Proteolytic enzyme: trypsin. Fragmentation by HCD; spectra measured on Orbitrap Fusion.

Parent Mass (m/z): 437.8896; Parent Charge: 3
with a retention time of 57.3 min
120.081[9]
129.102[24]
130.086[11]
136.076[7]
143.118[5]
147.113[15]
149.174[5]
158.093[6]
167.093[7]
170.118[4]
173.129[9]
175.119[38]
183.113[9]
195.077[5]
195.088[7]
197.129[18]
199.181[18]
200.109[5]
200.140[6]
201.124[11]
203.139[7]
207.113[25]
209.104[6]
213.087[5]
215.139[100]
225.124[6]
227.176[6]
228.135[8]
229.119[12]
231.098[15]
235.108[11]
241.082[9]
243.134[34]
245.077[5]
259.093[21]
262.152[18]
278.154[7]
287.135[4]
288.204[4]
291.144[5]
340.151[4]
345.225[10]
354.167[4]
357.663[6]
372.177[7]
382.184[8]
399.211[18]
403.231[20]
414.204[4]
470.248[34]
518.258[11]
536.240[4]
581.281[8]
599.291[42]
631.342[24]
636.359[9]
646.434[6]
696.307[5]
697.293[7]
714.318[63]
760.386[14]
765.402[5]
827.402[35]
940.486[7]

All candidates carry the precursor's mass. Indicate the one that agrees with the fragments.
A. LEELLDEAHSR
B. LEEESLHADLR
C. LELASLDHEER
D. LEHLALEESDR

Candidate A. Matched b and y ions by option: 13 for A, 6 for B, 2 for C and 2 for D.

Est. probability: 0.99
Fragment assignments:
- 215.139: a(2)
- 714.318: y(6)
- 599.291: y(5)
- 175.119: y(1)
- 827.402: y(7)
- 470.248: y(4)
- 243.134: b(2)
- 259.093: int. EE
- 399.211: y(3)
- 262.152: y(2)
- 199.181: int. LL-CO
- 231.098: int. EE-CO
- 229.119: int. LD
- 201.124: int. LD-CO
- 241.082: int. EE-H2O
- 581.281: y(5)-H2O
- 382.184: y(3)-NH3
- 697.293: y(6)-NH3
- 372.177: b(3)
- 940.486: y(8)
- 209.104: int. AH
- 227.176: int. LL
- 357.663: y(6) 2+
- 158.093: y(1)-NH3
- 225.124: b(2)-H2O
- 200.109: y(3) 2+
- 291.144: y(5)-H2O 2+
- 245.077: int. DE
- 696.307: y(6)-H2O
- 414.204: y(7) 2+
- 354.167: b(3)-H2O